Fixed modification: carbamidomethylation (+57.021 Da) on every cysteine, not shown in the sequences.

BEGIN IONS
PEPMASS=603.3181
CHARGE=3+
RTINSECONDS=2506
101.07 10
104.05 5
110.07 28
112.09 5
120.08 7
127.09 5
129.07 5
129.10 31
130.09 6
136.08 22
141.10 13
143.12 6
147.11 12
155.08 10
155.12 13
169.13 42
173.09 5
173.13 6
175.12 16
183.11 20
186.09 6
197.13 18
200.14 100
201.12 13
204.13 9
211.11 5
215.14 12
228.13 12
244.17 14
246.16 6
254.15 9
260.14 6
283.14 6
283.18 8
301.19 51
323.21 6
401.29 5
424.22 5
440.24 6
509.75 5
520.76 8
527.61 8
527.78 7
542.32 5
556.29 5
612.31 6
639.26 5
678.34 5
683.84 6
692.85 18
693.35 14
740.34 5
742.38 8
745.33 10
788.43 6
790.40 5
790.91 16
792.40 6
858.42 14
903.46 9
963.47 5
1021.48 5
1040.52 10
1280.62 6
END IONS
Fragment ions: y1 = 147.11 | y2 = 204.13 | y3 = 301.19 | y7 = 788.43 | y8 = 903.46 | y9 = 1040.52 | y9^2 = 520.76 | y13^2 = 692.85 | y14^2 = 742.38 | y15^2 = 790.91 | y15^3 = 527.61 | b2 = 228.13 | y1-H2O = 129.10 | y1-NH3 = 130.09 | y3-H2O = 283.18 | y11-NH3^2 = 612.31 | y13-H2O^2 = 683.84 | b2-NH3 = 211.11 | a2 = 200.14 | int(PG-CO) = 127.09 | int(PG) = 155.08 | int(PV-CO) = 169.13 | int(TV-CO) = 173.13 | int(TV-H2O) = 183.11 | int(PV) = 197.13 | int(TV) = 201.12 | int(PVG) = 254.15 | int(MK) = 260.14 | immonium M = 104.05 | immonium H = 110.07
Proposed peptide: NIPVGSTVHN[+0.9840]VEMKPGK (firm)
Elemental formula: C78H130N22O25S; Calculated mass: 1806.9298 Da; Explained intensity: 65%; Backbone bonds with an ion: 9 of 16; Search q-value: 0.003

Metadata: The sample was digested using trypsin. Note that the data were acquired on Q Exactive HF with HCD fragmentation.